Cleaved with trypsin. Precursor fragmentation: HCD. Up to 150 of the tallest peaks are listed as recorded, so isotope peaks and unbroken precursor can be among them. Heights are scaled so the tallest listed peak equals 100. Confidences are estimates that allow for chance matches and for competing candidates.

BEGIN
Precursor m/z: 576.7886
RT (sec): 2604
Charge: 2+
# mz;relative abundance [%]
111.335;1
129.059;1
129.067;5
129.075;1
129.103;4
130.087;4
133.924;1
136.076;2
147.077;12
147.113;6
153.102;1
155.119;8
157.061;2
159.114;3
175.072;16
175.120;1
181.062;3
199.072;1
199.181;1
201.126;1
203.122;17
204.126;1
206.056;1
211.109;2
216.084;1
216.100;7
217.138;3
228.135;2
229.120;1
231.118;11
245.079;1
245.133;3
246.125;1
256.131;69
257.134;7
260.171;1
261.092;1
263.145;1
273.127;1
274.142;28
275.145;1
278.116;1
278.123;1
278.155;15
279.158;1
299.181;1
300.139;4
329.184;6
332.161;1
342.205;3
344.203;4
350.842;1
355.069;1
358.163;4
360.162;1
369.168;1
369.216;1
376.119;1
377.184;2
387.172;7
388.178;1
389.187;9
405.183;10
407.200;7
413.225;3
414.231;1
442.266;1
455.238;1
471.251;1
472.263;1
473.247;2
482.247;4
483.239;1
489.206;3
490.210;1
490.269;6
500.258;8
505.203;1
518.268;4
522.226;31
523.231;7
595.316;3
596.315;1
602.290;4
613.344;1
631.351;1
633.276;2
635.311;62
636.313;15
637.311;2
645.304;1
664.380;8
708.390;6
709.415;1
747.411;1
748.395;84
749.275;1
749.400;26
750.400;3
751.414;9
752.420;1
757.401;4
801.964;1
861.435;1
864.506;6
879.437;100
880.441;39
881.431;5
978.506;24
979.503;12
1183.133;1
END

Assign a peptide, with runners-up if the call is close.
SSVMLLDQ[+0.9840]MK (0.99)

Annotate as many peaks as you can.
147.113 is y1, 278.155 is y2, 407.200 is y3, 522.226 is y4, 635.311 is y5, 748.395 is y6, 879.437 is y7, 978.506 is y8, 175.072 is b2, 274.142 is b3, 405.183 is b4, 518.268 is b5, 631.351 is b6, 129.103 is y1-H2O, 130.087 is y1-NH3, 389.187 is y3-H2O, 505.203 is y4-NH3, 157.061 is b2-H2O, 256.131 is b3-H2O, 387.172 is b4-H2O, 500.258 is b5-H2O, 613.344 is b6-H2O, 147.077 is a2, 490.269 is a5, 201.126 is int. LD-CO, 203.122 is int. VM-CO, 217.138 is int. ML-CO, 229.120 is int. LD, 231.118 is int. VM, 245.079 is int. DQ[+0.9840], 245.133 is int. ML, 261.092 is int. Q[+0.9840]M, 342.205 is int. LLD, 344.203 is int. VML, 358.163 is int. LDQ[+0.9840], 376.119 is int. DQ[+0.9840]M, 471.251 is int. LLDQ[+0.9840], 473.247 is int. MLLD, 489.206 is int. LDQ[+0.9840]M, 204.126 is int. VM-CO M+1, 257.134 is b3-H2O M+1, 275.145 is b3 M+1, 279.158 is y2 M+1, 388.178 is b4-H2O M+1, 490.210 is int. LDQ[+0.9840]M M+1, 523.231 is y4 M+1, 636.313 is y5 M+1, 637.311 is y5 M+2, 749.400 is y6 M+1, 750.400 is y6 M+2, 880.441 is y7 M+1, 979.503 is y8 M+1

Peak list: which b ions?
b2, b3, b4, b5 and b6.

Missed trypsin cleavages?
The peptide contains none.

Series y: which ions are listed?
y1, y2, y3, y4, y5, y6, y7 and y8.

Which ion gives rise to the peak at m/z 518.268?
m/z 518.268 is labelled b5, which refers to the first 5 residues (SSVML), charge 1+.